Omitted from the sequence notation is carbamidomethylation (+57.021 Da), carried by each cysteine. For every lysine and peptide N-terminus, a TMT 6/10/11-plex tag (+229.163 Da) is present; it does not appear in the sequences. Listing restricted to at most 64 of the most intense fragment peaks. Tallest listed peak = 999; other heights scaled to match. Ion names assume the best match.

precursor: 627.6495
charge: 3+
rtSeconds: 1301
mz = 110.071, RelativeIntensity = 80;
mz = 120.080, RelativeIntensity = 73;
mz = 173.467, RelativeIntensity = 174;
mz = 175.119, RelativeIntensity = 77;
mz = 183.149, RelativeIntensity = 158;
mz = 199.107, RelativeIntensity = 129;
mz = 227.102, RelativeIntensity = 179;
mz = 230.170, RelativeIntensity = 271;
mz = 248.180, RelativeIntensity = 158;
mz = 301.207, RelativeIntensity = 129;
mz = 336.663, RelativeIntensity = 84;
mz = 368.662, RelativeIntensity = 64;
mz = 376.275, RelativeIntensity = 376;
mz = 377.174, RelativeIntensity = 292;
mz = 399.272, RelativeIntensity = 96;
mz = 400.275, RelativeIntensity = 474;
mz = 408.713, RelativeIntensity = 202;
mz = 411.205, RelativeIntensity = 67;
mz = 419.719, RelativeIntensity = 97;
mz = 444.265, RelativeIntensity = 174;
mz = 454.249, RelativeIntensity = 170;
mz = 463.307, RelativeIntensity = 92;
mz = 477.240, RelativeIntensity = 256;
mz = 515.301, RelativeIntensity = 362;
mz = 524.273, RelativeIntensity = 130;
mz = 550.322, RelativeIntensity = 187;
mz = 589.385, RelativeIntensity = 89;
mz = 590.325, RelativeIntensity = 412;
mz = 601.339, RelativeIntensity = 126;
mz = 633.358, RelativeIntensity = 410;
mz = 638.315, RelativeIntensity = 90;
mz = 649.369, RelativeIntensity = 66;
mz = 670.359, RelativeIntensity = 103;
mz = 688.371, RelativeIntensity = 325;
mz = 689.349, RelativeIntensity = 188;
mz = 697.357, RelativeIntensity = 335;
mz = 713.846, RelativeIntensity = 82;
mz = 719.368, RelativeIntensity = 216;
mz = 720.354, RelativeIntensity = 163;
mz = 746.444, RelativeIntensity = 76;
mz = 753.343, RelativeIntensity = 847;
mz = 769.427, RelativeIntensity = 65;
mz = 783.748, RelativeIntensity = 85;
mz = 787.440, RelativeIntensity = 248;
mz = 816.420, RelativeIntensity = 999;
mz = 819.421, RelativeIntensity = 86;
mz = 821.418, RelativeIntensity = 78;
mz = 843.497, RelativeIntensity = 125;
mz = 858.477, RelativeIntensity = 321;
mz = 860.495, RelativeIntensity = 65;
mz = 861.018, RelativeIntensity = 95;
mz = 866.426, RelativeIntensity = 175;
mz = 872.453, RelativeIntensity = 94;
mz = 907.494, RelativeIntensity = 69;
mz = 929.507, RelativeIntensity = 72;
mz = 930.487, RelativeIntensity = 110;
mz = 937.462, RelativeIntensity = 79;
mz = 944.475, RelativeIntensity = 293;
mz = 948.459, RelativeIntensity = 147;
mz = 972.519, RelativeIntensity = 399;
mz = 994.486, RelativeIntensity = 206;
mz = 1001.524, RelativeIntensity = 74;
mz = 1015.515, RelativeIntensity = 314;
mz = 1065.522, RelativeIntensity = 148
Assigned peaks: 120.080: immonium F, 175.119: y1, 230.170: intact tag, 408.713: y8^2, 477.240: y5, 524.273: b2, 590.325: y6, 638.315: b3, 689.349: b4-64, 719.368: y7, 753.343: b4, 816.420: y8, 866.426: b5, 930.487: b7-64, 937.462: b6, 944.475: y10, 994.486: b7, 1001.524: b8-64, 1015.515: y11, 1065.522: b8
Likeliest peptide: FM[Oxidation]NDIAGAPELGSTGR (almost certain, 99%)
Modifications: oxidation on M2
Formula: C77[13C]4H130N21[15N]O27S
Theoretical neutral mass: 1879.9301 Da
Matched intensity: 42%
Bond coverage: 11 of 15
Protein match: NADH-ubiquinone oxidoreductase 78 kDa subunit, mitochondrial (CTHT_0005960, G0RYA1)

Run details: The sample derives from Thermochaetoides thermophila. Sample conditions: strain: CGMCC 3.17990; material: mycelium; medium: CCM medium; time: 3 days growth; temperature: 30, 50 and 55 °C mixed in one TMT set; fraction: 3. Digest: trypsin. Measured on Q Exactive Plus (HCD).